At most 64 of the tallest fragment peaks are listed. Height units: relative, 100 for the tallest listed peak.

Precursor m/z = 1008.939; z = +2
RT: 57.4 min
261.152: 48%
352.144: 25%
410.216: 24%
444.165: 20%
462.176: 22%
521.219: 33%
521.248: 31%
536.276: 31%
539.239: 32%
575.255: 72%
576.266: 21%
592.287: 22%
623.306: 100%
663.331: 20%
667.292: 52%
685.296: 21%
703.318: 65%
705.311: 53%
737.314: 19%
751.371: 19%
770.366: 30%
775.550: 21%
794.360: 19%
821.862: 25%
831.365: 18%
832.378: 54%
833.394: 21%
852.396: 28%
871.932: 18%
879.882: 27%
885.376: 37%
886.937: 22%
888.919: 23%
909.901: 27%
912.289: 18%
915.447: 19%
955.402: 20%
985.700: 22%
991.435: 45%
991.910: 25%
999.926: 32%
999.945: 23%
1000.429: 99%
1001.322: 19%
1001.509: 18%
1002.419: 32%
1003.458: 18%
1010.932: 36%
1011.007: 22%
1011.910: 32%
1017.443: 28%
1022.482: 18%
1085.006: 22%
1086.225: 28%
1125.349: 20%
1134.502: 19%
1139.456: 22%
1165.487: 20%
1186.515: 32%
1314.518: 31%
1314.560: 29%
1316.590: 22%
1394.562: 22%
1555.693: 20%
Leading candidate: DGSTTLQQWDDFSQFNK 90%
Mods: none | Calculated mass: 2015.8861 Da | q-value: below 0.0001 | Precursor neutral mass: 2015.863 Da | Cleavage: one end was not made by the enzyme
Peak labels:
ion	m/z
y2	261.152
b5-H2O	444.165
b5	462.176
y4	536.276
b6	575.255
y5	623.306
b7-H2O	685.296
b7	703.318
y6	770.366
b8	831.365
precursor-H2O(2+)	999.945
y8	1000.429
b9	1017.443
y9	1186.515
y10	1314.560
b12	1394.562
y12	1555.693

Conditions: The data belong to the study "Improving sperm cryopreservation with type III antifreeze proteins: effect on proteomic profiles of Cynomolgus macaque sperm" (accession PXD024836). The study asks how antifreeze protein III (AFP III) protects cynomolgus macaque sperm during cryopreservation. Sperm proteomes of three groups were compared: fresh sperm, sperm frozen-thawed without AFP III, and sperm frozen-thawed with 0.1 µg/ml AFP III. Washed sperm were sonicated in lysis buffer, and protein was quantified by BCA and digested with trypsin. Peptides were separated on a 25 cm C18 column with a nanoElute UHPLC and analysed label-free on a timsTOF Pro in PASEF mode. Sample details: organism: Macaca fascicularis; material: sperm. Protein digestion was performed with trypsin. Acquisition was done on timsTOF Pro.